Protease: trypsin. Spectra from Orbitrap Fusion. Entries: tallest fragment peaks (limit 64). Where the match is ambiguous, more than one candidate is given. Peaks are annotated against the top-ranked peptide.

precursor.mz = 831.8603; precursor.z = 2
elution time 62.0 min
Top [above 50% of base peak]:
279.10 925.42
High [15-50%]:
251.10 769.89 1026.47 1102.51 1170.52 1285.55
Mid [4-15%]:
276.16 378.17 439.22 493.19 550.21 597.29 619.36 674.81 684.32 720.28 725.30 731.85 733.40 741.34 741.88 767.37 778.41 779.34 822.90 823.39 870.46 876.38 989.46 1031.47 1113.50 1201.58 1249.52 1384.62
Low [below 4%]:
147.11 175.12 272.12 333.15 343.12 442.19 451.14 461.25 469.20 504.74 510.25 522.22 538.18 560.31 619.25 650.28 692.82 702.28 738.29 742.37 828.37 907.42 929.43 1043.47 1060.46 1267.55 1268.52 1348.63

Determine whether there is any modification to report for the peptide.
No modifications to list.

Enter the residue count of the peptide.
16 amino acid residues.

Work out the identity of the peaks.
147.11 y1 +K, 276.16 y2 +E, 439.22 y3 +Y, 510.25 y4 +A, 597.29 y5 +S, 684.32 y6 +S, 741.34 y7 +G, 828.37 y8 +S, 925.42 y9 +P, 1026.47 y10 +T, 1113.50 y11 +S, 1170.52 y12 +G, 1285.55 y13 +D, 1384.62 y14 +V, 692.82 y14^2, 279.10 b2 +DY, 378.17 b3 +V, 493.19 b4 +D, 550.21 b5 +G, 738.29 b7 +ST, 907.42 y9-H2O, 504.74 y10-H2O^2, 1267.55 y13-H2O, 1268.52 y13-NH3, 720.28 b7-H2O, 251.10 a2, 522.22 a5, 272.12 internal VDG

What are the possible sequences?
DYVDGSTPSGSSAYEK (0.99)

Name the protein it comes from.
Pyruvate synthase (nifJ, C0D1Y1, [Clostridium] asparagiforme), residues 202 to 217; it is shared, with other genes numbering 1.